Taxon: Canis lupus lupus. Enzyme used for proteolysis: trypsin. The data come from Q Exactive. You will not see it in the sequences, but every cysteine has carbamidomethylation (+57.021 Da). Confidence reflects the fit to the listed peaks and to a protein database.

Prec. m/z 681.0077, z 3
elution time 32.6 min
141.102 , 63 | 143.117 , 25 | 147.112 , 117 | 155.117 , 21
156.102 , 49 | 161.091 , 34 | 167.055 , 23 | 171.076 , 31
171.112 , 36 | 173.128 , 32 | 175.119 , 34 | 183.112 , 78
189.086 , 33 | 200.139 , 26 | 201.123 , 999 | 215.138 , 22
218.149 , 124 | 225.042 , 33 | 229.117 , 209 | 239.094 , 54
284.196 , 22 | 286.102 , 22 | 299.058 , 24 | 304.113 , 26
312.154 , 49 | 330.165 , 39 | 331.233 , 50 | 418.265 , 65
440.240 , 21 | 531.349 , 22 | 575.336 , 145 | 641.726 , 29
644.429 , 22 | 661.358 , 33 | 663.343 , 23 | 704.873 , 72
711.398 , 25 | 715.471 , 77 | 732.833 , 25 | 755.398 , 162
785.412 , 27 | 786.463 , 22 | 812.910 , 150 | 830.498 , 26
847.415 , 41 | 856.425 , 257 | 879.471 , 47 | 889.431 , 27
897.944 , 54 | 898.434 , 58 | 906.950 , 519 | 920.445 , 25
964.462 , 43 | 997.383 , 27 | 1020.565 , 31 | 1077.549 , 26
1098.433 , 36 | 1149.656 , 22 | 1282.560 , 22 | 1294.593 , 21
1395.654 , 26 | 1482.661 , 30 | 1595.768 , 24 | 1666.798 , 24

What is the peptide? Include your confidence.
DITSDTSGDYRN[+0.9840]ALLSLAK (firm)

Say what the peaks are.
y1	147.112
internal-TS-CO	161.091
internal-TS-H2O	171.076
internal-TS	189.086
y2-H2O	200.139
a2	201.123
internal-IT	215.138
y2	218.149
b2	229.117
internal-TSD-H2O	286.102
internal-TSD	304.113
b3-H2O	312.154
b3	330.165
y3	331.233
y4	418.265
y5	531.349
y10++	575.336
y6	644.429
y12++	661.358
y13++	704.873
y7	715.471
y14++	755.398
y15++	812.910
y8	830.498
y16-H2O++	847.415
y16++	856.425
y17-H2O++	897.944
y17-NH3++	898.434
y17++	906.950
y10	1149.656

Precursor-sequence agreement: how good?
Theory gives m/z 681.0077; the error is then +0.1 ppm.

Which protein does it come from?
Annexin (A0A8C0Q5K3), residues 189 to 207; it is shared, with other genes numbering 1.

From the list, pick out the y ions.
y1, y2, y3, y4, y5, y6, y7, y8, y10, y12, y13, y14, y15, y16 and y17.